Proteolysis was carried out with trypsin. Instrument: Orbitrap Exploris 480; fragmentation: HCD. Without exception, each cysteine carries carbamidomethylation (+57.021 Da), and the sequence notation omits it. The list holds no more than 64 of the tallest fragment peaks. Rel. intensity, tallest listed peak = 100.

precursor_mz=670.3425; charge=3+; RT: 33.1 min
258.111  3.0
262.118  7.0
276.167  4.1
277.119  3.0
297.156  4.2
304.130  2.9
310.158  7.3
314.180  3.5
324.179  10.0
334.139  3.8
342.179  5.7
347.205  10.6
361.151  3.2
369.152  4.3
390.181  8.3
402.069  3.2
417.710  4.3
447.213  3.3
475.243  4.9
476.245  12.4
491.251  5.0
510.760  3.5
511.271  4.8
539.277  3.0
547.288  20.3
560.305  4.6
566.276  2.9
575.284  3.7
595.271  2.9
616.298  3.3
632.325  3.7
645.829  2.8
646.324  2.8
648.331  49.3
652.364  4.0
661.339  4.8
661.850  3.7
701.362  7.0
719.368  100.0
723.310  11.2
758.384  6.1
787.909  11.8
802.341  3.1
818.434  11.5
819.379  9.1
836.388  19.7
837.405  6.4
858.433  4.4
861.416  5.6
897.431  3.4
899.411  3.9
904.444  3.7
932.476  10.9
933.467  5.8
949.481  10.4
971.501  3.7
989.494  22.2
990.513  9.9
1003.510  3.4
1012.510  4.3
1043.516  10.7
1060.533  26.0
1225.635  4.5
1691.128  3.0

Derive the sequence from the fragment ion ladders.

The precursor has m/z 670.3425 and charge 3+, which gives a neutral mass of 2008.006 Da.

y ladder, read from the C-terminal end, beginning with water plus a proton (19.018):
y2 276.167: +257.149 = possibly E + K, or R + T
y3 347.205: +71.038 = A
y4 476.245: +129.040 = E
y5 547.288: +71.043 = A
y6 648.331: +101.043 = T
y7 719.368: +71.037 = A
y8 818.434: +99.066 = V
y9 932.476: +114.042 = N
y10 989.494: +57.018 = G
y11 1060.533: +71.039 = A
Difference between MH+ and the last y ion: 948.48 = residues left unassigned

b ladder from the N-terminus, baseline proton = 1.007:
b2 262.118: +261.111 = possibly F + N
b3 390.181: +128.063 = Q
b(n) 723.310: +333.129 = possibly F + W, or M(+15.99) + W
b(n) 836.388: +113.078 = L/I
b(n) 949.481: +113.093 = L/I

The steps fix [261.111 Da]Q[333.129 Da]LLAGNVATAEA[257.149 Da], where a mass stands for residues that they leave open. Read L as L or I.

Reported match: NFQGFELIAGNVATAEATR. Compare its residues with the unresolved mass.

NF accounts for the 261.111 gap (calc. 261.111).
GFE accounts for the 333.129 gap (calc. 333.132).
TR accounts for the 257.149 gap (calc. 257.149).
The peptide's calculated mass is 2008.001 Da.

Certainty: almost certain
Peak identities: 262.118 b2; 276.167 y2; 277.119 internal FE; 334.139 internal GFE; 342.179 internal AGNV; 347.205 y3; 390.181 b3; 476.245 y4; 547.288 y5; 632.325 y18+++; 648.331 y6; 701.362 y7-H2O; 719.368 y7; 723.310 b6; 818.434 y8; 819.379 b7-NH3; 836.388 b7; 932.476 y9; 949.481 b8; 971.501 y10-H2O; 989.494 y10; 1043.516 y11-NH3; 1060.533 y11